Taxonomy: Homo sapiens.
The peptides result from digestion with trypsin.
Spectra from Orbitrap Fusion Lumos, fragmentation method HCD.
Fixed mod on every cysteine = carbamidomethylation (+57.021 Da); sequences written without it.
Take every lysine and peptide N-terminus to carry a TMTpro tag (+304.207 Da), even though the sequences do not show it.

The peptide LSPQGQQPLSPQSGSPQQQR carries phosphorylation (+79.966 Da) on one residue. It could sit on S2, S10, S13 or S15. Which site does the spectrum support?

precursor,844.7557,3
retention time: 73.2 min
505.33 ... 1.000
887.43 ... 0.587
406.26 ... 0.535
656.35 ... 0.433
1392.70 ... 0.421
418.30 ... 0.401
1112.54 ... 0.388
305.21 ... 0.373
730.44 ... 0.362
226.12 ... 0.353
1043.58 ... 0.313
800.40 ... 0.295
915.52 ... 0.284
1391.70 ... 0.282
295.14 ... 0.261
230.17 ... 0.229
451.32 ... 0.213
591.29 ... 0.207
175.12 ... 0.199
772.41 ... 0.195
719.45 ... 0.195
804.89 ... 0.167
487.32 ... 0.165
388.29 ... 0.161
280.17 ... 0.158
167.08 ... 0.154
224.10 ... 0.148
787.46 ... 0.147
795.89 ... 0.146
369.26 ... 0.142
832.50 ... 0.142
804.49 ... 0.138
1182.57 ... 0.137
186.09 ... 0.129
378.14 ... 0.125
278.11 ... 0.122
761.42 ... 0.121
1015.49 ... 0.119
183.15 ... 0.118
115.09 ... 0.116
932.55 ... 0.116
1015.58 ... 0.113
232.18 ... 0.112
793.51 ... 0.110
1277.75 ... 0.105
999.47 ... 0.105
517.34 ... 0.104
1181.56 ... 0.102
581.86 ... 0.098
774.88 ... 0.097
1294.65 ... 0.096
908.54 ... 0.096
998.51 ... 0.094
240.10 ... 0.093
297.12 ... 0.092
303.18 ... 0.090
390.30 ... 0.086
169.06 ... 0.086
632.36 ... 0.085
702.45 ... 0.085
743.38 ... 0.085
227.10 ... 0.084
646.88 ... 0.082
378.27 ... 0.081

The assignment to S10 agrees with y8 at 887.43, y9 at 1015.49 and y10 at 1112.54, while the assignment to S13 does not. ion(s): y7 at 800.40, y8 at 887.43 and y10 at 1112.54 | fits: S10 | does not fit: S15. What is seen for b2 at 505.33, b4 at 730.44 and b7 at 1043.58 fits S10 and does not fit S2. The site is S10, and the peptide is written LSPQGQQPLS[Phospho]PQSGSPQQQR.

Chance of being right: 0.99
Peak assignments: b2 (505.33), y8 (887.43), y5 (656.35), y13-H3PO4 iso1 (1392.70), b1 (418.30), y10 (1112.54), cleaved tag (305.21), b4 (730.44), int PQ (226.12), b7 (1043.58), y7 (800.40), b6 (915.52), y13-H3PO4 (1391.70), y11-H3PO4++ (591.29), y1 (175.12), b2-H2O (487.32), b5 (787.46), y11-H3PO4 iso1 (1182.57), int QG (186.09), int PLS[Phospho] (378.14), y9 (1015.49), y11-H3PO4 (1181.56), y12-H3PO4 (1294.65), y2 (303.18), a1 (390.30), a4 (702.45), y6 (743.38)